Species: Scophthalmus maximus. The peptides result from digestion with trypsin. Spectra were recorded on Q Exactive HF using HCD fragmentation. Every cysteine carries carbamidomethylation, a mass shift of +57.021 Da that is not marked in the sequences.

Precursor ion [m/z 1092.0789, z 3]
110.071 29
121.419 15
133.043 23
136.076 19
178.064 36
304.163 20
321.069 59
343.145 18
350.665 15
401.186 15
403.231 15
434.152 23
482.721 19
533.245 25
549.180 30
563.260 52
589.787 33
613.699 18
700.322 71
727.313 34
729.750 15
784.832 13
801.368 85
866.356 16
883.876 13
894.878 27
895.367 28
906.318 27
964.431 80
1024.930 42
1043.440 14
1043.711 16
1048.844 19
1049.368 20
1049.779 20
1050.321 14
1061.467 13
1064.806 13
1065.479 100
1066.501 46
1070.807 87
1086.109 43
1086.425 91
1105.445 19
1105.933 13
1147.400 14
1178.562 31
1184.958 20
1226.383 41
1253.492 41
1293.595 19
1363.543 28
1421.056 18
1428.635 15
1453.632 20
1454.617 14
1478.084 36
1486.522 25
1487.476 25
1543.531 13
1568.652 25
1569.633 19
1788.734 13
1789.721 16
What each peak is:
| m/z | ion |
|---|---|
| 304.163 | y2 +RE |
| 403.231 | y3 +V |
| 563.260 | y4 +C |
| 700.322 | y5 +H |
| 350.665 | y5++ |
| 801.368 | y6 +T |
| 401.186 | y6++ |
| 964.431 | y7 +Y |
| 482.721 | y7++ |
| 1065.479 | y8 +T |
| 533.245 | y8++ |
| 1178.562 | y9 +L |
| 589.787 | y9++ |
| 1293.595 | y10 +D |
| 1453.632 | y11 +C |
| 727.313 | y11++ |
| 1568.652 | y12 +D |
| 784.832 | y12++ |
| 866.356 | y13++ +Y |
| 1788.734 | y14 +G |
| 894.878 | y14++ |
| 1024.930 | y16++ +PY |
| 1184.958 | y18++ +CC |
| 1253.492 | y19++ +H |
| 1363.543 | y21++ +GY |
| 1421.056 | y22++ +D |
| 321.069 | b2 +CC |
| 434.152 | b3 +L |
| 549.180 | b4 +D |
| 906.318 | b7 +GYH |
| 1226.383 | b9 +CC |
| 613.699 | b9++ |
| 1486.522 | b11 +PY |
| 1543.531 | b12 +G |
| 1048.844 | b16++ |
| 133.043 | a1 |
| 1086.425 | p-NH3+++ |
| 110.071 | immonium H |
| 136.076 | immonium Y |
Candidates:
  CCLDGYHCCPYGYDCDLTYTHCVRE | very high
Modified residues: only the fixed ones
Formula: C135H192N38O46S6
Calculated monoisotopic mass: 3273.2177 Da
Precursor mass error: -0.9 ppm
Intensity explained: 69%
Cleavages seen: 19 of 24
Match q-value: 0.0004
Measured neutral mass: 3273.215 Da